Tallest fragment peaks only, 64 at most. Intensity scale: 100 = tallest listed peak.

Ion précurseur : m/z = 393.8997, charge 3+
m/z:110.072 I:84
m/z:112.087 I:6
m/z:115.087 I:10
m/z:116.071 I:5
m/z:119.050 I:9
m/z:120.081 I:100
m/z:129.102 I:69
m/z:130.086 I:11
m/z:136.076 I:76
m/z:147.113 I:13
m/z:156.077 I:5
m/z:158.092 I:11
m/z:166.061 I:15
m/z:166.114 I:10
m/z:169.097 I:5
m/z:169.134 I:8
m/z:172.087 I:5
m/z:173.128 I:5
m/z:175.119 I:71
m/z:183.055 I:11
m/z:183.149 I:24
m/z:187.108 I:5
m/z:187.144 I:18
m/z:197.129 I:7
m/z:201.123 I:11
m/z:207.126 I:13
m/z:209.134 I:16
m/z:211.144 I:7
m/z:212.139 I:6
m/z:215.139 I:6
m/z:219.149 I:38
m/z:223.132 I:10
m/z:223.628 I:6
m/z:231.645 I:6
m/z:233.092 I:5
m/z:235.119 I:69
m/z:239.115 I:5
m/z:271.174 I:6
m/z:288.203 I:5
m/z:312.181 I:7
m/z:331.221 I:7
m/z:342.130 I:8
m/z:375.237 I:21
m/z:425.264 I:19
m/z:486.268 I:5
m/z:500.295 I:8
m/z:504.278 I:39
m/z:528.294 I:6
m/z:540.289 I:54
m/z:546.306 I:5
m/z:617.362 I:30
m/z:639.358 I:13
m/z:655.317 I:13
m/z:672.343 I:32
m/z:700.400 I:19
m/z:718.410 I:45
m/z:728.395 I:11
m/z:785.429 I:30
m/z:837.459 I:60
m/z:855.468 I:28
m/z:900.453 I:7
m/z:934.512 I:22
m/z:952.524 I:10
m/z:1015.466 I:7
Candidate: KVPHTLESLR [99%]
Modified residues: none | Elemental formula: C52H90N16O15 | Error: +0.1 ppm | Observed mass: 1178.677 Da | Order taken from the database: K1-V2
Peaks accounted for: 175.12 y1 | 288.20 y2 | 375.24 y3 | 504.28 y4 | 617.36 y5 | 718.41 y6 | 855.47 y7 | 952.52 y8 | 231.65 b4++ | 158.09 y1-NH3 | 271.17 y2-NH3 | 486.27 y4-H2O | 700.40 y6-H2O | 837.46 y7-H2O | 934.51 y8-H2O | 211.14 b2-NH3 | 223.13 b4-NH3++ | 546.31 b5-NH3 | 110.07 imm(H) | 112.09 imm(R-NH3)

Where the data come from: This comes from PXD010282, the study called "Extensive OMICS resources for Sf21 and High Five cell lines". Organisms in this study: Spodoptera frugiperda and Trichoplusia ni. The sample: strain: Sf21; material: cells; extract: tryptic peptides, high pH reversed-phase prefractionated; method: MaxQuant Andromeda peak list, HCD FTMS. Digestion: trypsin. Fragment m/z values are singly charged equivalents where a charge could be assigned, and as recorded otherwise.